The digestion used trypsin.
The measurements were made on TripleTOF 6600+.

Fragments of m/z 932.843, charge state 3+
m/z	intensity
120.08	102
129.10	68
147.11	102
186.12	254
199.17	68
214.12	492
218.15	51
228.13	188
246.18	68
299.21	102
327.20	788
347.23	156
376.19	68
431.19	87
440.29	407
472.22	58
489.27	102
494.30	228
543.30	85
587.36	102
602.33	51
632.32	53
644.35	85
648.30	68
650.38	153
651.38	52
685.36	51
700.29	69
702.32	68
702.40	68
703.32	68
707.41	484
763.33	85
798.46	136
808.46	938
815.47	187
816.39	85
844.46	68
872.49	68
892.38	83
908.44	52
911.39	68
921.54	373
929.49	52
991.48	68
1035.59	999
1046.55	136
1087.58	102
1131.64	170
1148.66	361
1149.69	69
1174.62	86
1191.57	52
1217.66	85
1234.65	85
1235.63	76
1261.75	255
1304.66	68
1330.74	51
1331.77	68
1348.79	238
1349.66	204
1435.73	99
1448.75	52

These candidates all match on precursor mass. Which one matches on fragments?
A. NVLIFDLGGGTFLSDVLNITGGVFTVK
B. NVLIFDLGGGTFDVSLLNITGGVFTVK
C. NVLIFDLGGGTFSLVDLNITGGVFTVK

Answer: B (NVLIFDLGGGTFDVSLLNITGGVFTVK). Matched b and y ions stand at 18 for A, 22 for B and 18 for C.

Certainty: very high
Identified fragments: y1 +K 147.11 | y2 +V 246.18 | y3 +T 347.23 | y4 +F 494.30 | y6 +GV 650.38 | y7 +G 707.41 | y8 +T 808.46 | y9 +I 921.54 | y10 +N 1035.59 | y11 +L 1148.66 | y12 +L 1261.75 | y13 +S 1348.79 | b2 +NV 214.12 | b3 +L 327.20 | b4 +I 440.29 | b5 +F 587.36 | b7 +DL 815.47 | b8 +G 872.49 | b11 +GGT 1087.58 | b12 +F 1234.65 | b13 +D 1349.66 | b14 +V 1448.75 | y11-NH3 1131.64 | y13-NH3 1331.77 | b6-NH3 685.36 | b7-NH3 798.46 | a2 186.12 | a3 299.21 | internal-LN 228.13 | internal-IFD 376.19 | imm. F 120.08